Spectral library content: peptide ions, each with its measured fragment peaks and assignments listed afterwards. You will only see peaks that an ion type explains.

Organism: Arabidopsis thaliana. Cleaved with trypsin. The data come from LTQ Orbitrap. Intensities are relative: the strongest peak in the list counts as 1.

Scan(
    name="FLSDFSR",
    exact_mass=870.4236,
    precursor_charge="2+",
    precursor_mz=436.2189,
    productMz=[120.080, 175.118, 233.164, 261.158, 409.219, 524.248, 611.277, 724.360],
    RelativeIntensity=[0.85, 0.11, 0.44, 0.10, 0.33, 0.08, 1.00, 0.15],
    label=["immonium F", "y1", "a2", "b2", "y3", "y4", "y5", "y6"]
)
Match confidence: high, 99%